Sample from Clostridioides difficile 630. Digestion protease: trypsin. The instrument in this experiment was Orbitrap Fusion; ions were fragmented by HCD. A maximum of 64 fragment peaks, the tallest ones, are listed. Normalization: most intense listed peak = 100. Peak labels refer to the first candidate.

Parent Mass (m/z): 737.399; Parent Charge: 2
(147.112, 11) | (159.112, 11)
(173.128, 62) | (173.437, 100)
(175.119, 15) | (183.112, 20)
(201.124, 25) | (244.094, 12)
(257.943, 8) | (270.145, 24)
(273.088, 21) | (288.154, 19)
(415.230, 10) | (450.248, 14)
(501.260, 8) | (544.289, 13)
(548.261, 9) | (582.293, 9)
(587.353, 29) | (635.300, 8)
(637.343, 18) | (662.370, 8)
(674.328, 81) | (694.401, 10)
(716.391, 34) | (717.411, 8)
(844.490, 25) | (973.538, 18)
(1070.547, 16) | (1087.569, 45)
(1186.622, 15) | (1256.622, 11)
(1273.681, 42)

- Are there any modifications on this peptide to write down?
  The answer is no.

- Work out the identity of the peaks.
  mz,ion
173.128,a2
1087.569,y9
1273.681,y11
716.391,y6
587.353,y5
844.490,y7
201.124,b2
270.145,b3-H2O
183.112,b2-H2O
288.154,b3
973.538,y8
637.343,y11++
1070.547,y9-NH3
175.119,y1
1186.622,y10
544.289,y9++
244.094,int(NE)
501.260,b5

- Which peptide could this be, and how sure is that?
  SISVNEKEAEIVR
Reliability: confident

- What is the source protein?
  Recombinase Tn1549-like, CTn2-Orf34 (CD630_04360, Q188M4), residues 195 to 207.